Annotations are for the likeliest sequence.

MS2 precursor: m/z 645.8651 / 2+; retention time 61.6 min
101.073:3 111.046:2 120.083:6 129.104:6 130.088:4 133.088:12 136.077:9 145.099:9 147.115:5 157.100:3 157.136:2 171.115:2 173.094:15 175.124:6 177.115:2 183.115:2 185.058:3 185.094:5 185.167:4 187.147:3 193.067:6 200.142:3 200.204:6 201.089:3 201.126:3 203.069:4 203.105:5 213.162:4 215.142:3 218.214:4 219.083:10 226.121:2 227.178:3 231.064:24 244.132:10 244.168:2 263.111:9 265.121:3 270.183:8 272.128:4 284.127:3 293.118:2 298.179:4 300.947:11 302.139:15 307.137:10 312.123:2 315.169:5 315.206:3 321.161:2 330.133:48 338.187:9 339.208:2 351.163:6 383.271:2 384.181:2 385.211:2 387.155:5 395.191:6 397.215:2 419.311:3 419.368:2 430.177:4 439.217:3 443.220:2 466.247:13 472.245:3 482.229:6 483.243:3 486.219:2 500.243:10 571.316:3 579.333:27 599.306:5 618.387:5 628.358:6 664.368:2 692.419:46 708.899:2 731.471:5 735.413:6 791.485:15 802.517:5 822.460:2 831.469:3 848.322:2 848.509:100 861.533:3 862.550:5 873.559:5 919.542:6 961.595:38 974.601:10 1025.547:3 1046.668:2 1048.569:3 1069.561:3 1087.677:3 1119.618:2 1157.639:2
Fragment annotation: Q immonium (101.073) | internal-GV-CO (129.104) | Y immonium (136.077) | internal-GV (157.100) | internal-LG (171.115) | y(1) (175.124) | internal-VL-CO (185.167) | a(2) (203.069) | internal-VL (213.162) | internal-IL (227.178) | b(2) (231.064) | internal-VLG (270.183) | a(3) (302.139) | b(3)-H2O (312.123) | y(2)-NH3 (321.161) | b(3) (330.133) | y(2) (338.187) | internal-LGVI (383.271) | internal-DVLG (385.211) | b(4) (443.220) | y(3) (466.247) | a(5) (472.245) | b(5)-H2O (482.229) | b(5) (500.243) | a(6) (571.316) | y(4) (579.333) | b(6) (599.306) | y(5) (692.419) | y(6) (791.485) | y(7) (848.509) | y(8) (961.595)
Candidates: {"DDVLGVILQYR": "firm"}
Modified residues: none
Mass error: +13.7 ppm
Bonds covered: 9 of 10
Measured neutral mass: 1289.716 Da
Order taken from the database: none
Apparently also in the isolation window: TTLTAAIATVLSK [z=2] - y(1) (147.115) | b(2) (203.105) | y(6) (618.387) | y(7) (731.471) | y(8) (802.517) | y(10) (974.601)

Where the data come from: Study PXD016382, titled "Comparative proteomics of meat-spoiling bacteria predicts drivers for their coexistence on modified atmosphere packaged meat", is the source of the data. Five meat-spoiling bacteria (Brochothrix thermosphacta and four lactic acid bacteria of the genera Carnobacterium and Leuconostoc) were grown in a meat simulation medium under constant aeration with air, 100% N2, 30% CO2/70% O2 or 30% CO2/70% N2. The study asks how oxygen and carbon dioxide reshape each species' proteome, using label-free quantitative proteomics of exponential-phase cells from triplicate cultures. Recorded for this sample: material: bacterial cells; medium: meat simulation medium; time: exponential growth phase. Proteolysis: trypsin. How were the spectra acquired? On Q Exactive HF-X, using HCD.